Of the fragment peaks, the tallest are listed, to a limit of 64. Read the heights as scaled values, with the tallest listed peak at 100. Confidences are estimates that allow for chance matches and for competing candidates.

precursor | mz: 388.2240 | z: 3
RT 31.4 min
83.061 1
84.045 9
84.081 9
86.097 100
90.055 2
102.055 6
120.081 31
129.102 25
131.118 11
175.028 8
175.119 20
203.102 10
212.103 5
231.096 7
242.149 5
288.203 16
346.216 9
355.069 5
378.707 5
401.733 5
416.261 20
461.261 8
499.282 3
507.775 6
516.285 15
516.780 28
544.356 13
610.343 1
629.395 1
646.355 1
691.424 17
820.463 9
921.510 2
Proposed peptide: IQTEFKQLR, probability 99%
Chemical formula: C52H87N15O15
Theoretical neutral mass: 1161.6506 Da
Share of listed intensity explained: 82%
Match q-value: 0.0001
Protein match: Tripartite motif-containing protein 6 (Trim6, Q8BGE7)
Position in protein: 183-191
Precursor neutral mass: 1161.650 Da
Order taken from the database: I1-Q2
Ion assignments: 84.045 is imm. E-H2O; 84.081 is imm. K-NH3; 86.097 is imm. L/I; 102.055 is imm. E; 120.081 is imm. F; 175.119 is y1; 203.102 is internal TE-CO; 231.096 is internal TE; 242.149 is b2; 288.203 is y2; 346.216 is y5^2; 401.733 is y6-H2O^2; 416.261 is y3; 461.261 is y7^2; 516.285 is y8-H2O^2; 516.780 is y8-NH3^2; 544.356 is y4; 691.424 is y5; 820.463 is y6; 921.510 is y7

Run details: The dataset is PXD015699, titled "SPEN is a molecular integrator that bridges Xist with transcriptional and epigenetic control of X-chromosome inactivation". The sample is from Mus musculus. The study asks how the Xist-binding protein SPEN mediates gene silencing during X-chromosome loss of activity in mouse embryos and embryonic stem cells. Proteomics after GFP-trap pull-down from nuclear extracts was used to identify protein partners of SPEN's SPOC domain. Recorded for this sample: material: nuclear extract; extract: GFP-trap immunoprecipitate. Digest: trypsin. The peptide ions were fragmented by HCD; the mass spectrometer was Q Exactive HF-X.